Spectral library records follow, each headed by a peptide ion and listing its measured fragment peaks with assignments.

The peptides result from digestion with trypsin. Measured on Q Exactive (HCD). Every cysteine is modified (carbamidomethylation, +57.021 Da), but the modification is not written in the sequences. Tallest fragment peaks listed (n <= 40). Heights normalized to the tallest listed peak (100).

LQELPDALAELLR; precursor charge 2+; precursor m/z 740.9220
110.8406	6	?
110.9521	2	?
131.1174	13	?
169.1325	3	?
175.1181	3	y1
186.0864	3	?
197.1269	2	?
208.0955	2	?
214.1539	3	a2
225.1220	10	b2-NH3
242.1486	41	b2
258.1072	5	internal QE
312.1531	2	?
353.1808	2	b3-H2O
354.1643	6	b3-NH3
371.1907	54	b3
401.2861	2	y3
456.2778	4	a4
467.2469	3	b4-NH3
484.2733	8	b4
499.2842	6	y9^2
555.8243	2	y10^2
565.8080	2	?
601.3616	5	y5
675.3721	3	y12-H2O^2
714.4511	3	y6
718.4225	5	?
785.4841	9	y7
819.4714	3	?
877.4232	2	?
888.8795	2	?
889.3699	2	?
900.5143	4	y8
934.4941	6	?
997.5620	100	y9
1110.6450	14	y10
1130.6133	5	?
1221.6670	2	y11-H2O
1239.6870	29	y11
1350.7239	2	y12-NH3
Confidence in the match: near certain

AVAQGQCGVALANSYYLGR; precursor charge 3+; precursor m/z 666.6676
143.1173	27	a2
157.1329	11	internal AL-CO
171.1119	25	b2
183.1484	17	?
185.1277	12	internal AL
200.1022	9	internal AQ
211.1432	12	?
232.1392	15	y2
242.1489	10	b3
339.2010	13	?
341.1677	12	?
345.2228	15	y3
386.6723	11	?
422.2081	13	?
436.2062	16	?
468.2428	11	?
471.7244	14	?
508.2856	39	y4
516.7205	9	?
573.2557	9	?
671.3478	42	y5
701.2974	9	?
753.3648	32	?
758.3785	43	y6
772.3373	32	b8
854.3987	12	?
855.3950	22	y7-NH3
866.4458	16	?
871.4044	26	b9
872.4201	100	y7
925.4317	13	?
926.4318	29	y8-NH3
942.4425	42	b10
943.4552	92	y8
995.4878	18	?
1039.5103	9	y9-NH3
1056.5387	27	y9
1110.5555	10	y10-NH3
1123.5459	21	?
1127.5775	28	y10
Confidence in the match: near certain

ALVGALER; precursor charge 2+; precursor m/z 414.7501
60.5892	5	?
70.0656	14	?
72.0813	53	Imm-V
74.0605	8	?
84.0446	7	Imm-E-H2O
84.0810	6	?
86.0967	84	Imm-L/I
96.7729	13	?
101.0710	13	?
102.0549	5	Imm-E
120.0807	12	?
127.0864	6	?
129.1022	10	internal VG-CO
130.0860	3	?
136.0755	3	?
143.1173	6	?
147.1118	6	?
157.0968	6	internal VG
157.1328	100	a2
173.0546	3	?
175.1181	24	y1
185.1277	85	b2
185.1638	5	internal LV-CO
213.1585	5	internal LV
221.1269	4	?
239.1741	3	?
280.0917	6	?
288.2008	17	?
302.0977	10	?
322.6880	11	y6^2
365.1810	7	?
396.7378	34	?
401.2855	13	?
417.2448	10	y3
460.2481	8	?
488.2800	15	y4
545.3014	91	y5
572.3450	6	?
644.3691	73	y6
682.4227	8	?
Confidence in the match: near certain

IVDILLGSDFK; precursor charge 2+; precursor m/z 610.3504
86.0967	100	Imm-L/I
96.7708	5	?
101.0713	4	?
120.0805	13	Imm-F
129.1017	7	y1-H2O
136.0752	6	?
143.1173	6	?
147.1121	7	y1
157.1328	8	?
173.1275	4	?
175.1186	7	?
185.1293	4	?
185.1640	72	a2
199.1794	3	internal IL-CO
201.1224	8	internal DI-CO
213.1586	28	b2
227.1742	5	internal IL
229.1168	5	internal DI
240.0969	4	?
294.1797	13	y2
328.1851	39	b3
342.2011	7	internal DIL
355.0679	9	?
395.7129	3	?
409.2054	3	y3
413.2746	9	a4
441.2689	12	b4
444.2150	5	?
455.2833	5	internal DILL
496.2351	5	y4
501.3111	3	?
553.2588	31	y5
554.3448	5	?
666.3425	30	y6
720.4014	4	?
779.4248	33	y7
790.4178	9	?
892.5073	10	y8
1007.5346	57	y9
1106.6036	9	y10
Confidence in the match: near certain